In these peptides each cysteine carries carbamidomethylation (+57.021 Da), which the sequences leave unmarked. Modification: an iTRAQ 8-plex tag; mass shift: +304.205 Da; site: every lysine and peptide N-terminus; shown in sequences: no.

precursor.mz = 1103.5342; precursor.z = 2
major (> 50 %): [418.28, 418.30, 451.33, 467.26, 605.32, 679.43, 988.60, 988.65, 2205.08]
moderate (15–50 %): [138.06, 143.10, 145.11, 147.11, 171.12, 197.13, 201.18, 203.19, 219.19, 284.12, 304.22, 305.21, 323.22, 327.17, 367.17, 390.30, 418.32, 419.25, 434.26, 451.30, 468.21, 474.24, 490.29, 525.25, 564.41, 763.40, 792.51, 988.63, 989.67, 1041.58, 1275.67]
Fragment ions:
  605.32 y4
  419.25 b1 +N
  490.29 b2 +A
  763.40 b4 +IC
  305.21 tag ion
Leading candidate: NAICVFEQYGDIMWR (prob. 90%)
Precursor error: -5.2 ppm
Backbone bonds with an ion: 4 of 14
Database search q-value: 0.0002
Observed mass: 2205.054 Da
Order taken from the database: I3-C4, V5-D11, I12-R15

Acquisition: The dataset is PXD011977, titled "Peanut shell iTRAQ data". Organism(s): Arachis hypogaea. The sample: run type: fraction series; material: shell; extract: high-pH reversed-phase peptide fraction; itraq channels: mixed treatment conditions. Proteolysis was carried out with trypsin. Acquisition instrument: TripleTOF 5600.